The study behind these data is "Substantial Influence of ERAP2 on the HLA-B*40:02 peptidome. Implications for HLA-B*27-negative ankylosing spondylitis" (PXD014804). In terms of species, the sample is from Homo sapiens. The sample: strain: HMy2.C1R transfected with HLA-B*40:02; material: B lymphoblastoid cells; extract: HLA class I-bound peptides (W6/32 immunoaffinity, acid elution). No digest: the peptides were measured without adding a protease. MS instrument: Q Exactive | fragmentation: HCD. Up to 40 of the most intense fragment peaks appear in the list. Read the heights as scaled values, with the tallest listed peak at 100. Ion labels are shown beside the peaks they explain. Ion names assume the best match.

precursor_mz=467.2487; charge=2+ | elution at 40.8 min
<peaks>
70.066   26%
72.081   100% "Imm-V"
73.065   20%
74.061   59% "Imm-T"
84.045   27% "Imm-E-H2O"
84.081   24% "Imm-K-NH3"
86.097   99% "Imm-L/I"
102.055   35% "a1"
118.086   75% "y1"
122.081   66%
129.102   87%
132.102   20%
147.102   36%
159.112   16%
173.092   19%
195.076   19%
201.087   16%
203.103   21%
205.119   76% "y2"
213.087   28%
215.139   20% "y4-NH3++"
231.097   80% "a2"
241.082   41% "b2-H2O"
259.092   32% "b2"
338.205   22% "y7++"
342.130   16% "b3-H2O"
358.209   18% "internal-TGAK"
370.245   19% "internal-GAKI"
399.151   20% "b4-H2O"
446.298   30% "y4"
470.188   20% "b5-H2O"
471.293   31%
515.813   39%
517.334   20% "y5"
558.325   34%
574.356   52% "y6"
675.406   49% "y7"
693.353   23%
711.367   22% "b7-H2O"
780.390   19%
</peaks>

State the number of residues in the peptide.
Residue count: 9.

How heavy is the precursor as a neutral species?
M = (m/z − 1.00728) × 2 = 932.483 Da.

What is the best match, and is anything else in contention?
EETGAKISV
Confidence: almost certain, 99%
Not ruled out: -